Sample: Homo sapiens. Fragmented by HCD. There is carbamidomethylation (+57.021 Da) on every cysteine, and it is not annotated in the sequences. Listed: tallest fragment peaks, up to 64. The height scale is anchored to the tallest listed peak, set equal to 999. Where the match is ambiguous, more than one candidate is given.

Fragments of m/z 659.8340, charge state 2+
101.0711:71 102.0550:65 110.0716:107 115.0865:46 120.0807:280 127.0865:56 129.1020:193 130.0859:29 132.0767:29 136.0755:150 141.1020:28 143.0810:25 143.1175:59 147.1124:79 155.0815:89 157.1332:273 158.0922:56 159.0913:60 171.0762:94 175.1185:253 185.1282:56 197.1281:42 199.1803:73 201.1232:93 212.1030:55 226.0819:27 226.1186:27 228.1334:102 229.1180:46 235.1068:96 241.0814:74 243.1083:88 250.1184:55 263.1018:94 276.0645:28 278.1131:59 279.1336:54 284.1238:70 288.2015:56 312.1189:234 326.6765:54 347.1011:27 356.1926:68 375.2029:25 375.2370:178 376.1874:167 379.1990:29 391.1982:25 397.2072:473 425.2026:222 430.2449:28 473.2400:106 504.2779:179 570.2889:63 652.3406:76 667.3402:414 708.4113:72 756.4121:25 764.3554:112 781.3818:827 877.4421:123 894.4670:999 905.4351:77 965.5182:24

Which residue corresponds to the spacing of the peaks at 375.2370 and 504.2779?
The match is glutamate (E): gap 129.0409, residue mass 129.0426.

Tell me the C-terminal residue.
It is arginine (R).

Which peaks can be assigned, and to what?
mz,ion
101.0711,imm(Q)
102.0550,imm(E)
136.0755,imm(Y)
157.1332,int(AI-CO)
158.0922,y1-NH3
175.1185,y1
185.1282,int(AI)
201.1232,int(SL)
228.1334,int(LN)
241.0814,b2
250.1184,int(NY-CO)
278.1131,int(NY)
284.1238,a3
288.2015,y2
312.1189,b3
375.2370,y3
391.1982,y6++
397.2072,a4
425.2026,b4
504.2779,y4
667.3402,y5
764.3554,y6-NH3
781.3818,y6
877.4421,y7-NH3
894.4670,y7

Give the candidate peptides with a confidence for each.
[Gln->pyro-Glu]-QEAILNYESLR
Estimated confidence: 99%